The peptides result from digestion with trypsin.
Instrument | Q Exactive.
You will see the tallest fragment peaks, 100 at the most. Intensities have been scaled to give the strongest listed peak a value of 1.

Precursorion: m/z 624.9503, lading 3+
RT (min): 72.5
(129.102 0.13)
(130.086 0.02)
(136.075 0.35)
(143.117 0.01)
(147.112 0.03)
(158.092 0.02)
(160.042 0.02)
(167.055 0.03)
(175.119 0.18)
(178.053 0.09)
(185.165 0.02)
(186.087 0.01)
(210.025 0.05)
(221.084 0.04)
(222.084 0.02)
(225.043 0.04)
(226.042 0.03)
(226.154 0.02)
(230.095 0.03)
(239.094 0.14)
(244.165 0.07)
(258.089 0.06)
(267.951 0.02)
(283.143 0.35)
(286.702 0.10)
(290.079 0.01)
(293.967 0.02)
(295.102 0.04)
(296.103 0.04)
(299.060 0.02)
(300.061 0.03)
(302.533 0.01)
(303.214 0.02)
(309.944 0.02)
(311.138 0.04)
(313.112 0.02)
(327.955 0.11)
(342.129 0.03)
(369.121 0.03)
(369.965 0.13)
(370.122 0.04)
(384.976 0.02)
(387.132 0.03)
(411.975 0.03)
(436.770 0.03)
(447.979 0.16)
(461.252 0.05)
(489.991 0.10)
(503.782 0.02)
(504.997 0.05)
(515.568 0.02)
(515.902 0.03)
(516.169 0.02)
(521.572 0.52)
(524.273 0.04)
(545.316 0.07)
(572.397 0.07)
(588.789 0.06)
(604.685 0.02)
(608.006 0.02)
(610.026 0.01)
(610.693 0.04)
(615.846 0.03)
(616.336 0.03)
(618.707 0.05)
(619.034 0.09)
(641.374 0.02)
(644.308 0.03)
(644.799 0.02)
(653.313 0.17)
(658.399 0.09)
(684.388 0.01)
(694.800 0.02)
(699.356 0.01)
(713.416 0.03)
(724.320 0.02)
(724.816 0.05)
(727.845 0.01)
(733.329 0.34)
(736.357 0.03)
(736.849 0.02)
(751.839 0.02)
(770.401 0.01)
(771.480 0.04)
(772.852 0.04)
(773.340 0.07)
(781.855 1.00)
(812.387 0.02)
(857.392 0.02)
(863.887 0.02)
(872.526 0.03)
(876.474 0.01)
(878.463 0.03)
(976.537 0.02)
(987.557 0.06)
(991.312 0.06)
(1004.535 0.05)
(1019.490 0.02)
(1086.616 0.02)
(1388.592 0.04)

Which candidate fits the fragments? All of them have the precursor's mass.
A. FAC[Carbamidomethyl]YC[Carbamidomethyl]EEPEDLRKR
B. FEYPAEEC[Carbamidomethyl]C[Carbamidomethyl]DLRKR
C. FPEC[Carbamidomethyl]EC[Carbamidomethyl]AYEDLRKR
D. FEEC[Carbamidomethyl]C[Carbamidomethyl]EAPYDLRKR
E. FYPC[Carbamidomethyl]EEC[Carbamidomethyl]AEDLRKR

E. Matched fragment ions of the b and y series: 4 for A, 4 for B, 4 for C, 4 for D and 10 for E.

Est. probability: 0.98
Marked peaks: 781.855 y12++ | 521.572 y12+++ | 283.143 a2 | 136.075 imm. Y | 733.329 y11++ | 175.119 y1 | 653.313 y10++ | 286.702 y4++ | 773.340 y12-NH3++ | 572.397 y4 | 258.089 internal PC[Carbamidomethyl] | 588.789 y9++ | 724.816 y11-NH3++ | 772.852 y12-H2O++ | 524.273 y8++ | 311.138 b2 | 230.095 internal PC[Carbamidomethyl]-CO | 387.132 internal PC[Carbamidomethyl]E | 644.308 y10-H2O++ | 369.121 internal PC[Carbamidomethyl]E-H2O | 158.092 y1-NH3 | 724.320 y11-H2O++ | 644.799 y10-NH3++ | 303.214 y2 | 290.079 internal C[Carbamidomethyl]E